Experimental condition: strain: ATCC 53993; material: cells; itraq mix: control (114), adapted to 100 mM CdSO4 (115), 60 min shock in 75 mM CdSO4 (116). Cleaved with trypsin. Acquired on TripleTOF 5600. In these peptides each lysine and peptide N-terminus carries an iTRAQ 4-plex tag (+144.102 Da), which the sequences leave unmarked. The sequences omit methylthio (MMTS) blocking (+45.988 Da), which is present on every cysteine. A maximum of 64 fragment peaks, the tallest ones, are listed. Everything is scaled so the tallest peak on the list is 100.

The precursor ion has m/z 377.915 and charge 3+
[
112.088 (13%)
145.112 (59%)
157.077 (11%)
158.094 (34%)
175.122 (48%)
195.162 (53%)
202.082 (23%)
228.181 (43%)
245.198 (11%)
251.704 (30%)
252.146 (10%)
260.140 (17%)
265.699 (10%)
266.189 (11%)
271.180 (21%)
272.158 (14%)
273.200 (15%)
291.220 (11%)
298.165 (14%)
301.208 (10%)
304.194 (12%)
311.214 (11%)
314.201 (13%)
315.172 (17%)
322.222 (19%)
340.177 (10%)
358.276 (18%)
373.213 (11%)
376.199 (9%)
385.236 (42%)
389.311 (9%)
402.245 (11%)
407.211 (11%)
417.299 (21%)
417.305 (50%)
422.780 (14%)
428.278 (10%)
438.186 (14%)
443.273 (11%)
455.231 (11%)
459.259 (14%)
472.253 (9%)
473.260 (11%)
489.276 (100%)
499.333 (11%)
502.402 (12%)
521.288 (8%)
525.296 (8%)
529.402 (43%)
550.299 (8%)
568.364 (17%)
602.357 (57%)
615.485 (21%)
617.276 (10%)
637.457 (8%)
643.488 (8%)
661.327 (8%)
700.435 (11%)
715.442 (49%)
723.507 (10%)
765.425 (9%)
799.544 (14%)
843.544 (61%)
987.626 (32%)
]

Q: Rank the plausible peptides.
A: KILSNLR (confident)

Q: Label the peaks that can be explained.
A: immonium R-NH3 (112.088); y1-NH3 (158.094); y1 (175.122); b2++ (265.699); y2-NH3 (271.180); a1 (389.311); y3 (402.245); b1 (417.305); b5++ (422.780); y4-NH3 (472.253); y4 (489.276); a2 (502.402); y5 (602.357); a3 (615.485); y6 (715.442)

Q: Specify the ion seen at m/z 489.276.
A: m/z 489.276 represents y4, namely the last 4 residues (SNLR), charge 1+.

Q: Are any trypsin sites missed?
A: 1 missed: after K1.

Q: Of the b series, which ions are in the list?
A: b1, b2 and b5.